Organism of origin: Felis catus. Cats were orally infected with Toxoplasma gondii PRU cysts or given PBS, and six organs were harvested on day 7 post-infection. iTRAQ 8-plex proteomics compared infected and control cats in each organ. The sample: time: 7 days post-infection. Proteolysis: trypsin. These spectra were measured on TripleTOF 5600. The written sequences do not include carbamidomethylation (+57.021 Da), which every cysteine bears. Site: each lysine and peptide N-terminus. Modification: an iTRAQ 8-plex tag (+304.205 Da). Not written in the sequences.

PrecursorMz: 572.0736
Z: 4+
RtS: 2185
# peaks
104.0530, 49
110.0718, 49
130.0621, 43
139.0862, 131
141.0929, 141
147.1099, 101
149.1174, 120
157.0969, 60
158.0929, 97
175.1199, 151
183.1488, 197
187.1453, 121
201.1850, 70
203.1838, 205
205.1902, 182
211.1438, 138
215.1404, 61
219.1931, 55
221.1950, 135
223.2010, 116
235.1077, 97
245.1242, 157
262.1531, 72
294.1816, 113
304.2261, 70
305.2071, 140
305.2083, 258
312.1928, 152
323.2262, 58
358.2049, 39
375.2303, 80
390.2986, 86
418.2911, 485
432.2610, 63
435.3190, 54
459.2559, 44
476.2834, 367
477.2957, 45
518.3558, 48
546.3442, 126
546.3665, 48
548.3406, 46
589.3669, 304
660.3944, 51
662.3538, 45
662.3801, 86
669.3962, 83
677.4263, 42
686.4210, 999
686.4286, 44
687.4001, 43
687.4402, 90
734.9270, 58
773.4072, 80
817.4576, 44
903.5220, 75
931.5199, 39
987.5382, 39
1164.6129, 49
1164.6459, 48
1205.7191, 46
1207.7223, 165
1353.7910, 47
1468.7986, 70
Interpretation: LQGGKDFNMPLTISR
Assignment confidence: high, 99%
Runners-up: none in contention
Molecular formula: C87[13C]14H169N27[15N]2O28S
Calculated monoisotopic mass: 2284.2823 Da
Mass error: -7.4 ppm
Explained intensity: 58%
Bonds covered: 11 of 14
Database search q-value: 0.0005
From protein: LIM domain binding 3 (LDB3, A0ABI7WLY9)
Position in protein: 17-31
Taxon: Felis catus
Peak assignments: M immonium (104.05), y1-NH3 (158.09), y1 (175.12), int. PL-CO (183.15), int. LT-CO (187.15), int. PL (211.14), int. LT (215.14), y2-NH3 (245.12), y2 (262.15), int. PLT-H2O (294.18), int. PLT (312.19), y3-NH3 (358.20), y3 (375.23), a1 (390.30), b1 (418.29), y4-NH3 (459.26), y4 (476.28), a2 (518.36), y5 (589.37), b4 (660.39), int. GGKD (662.38), y6-NH3 (669.40), y6 (686.42), b8(2+) (734.93), y7 (817.46), y8 (931.52), b6 (1207.72)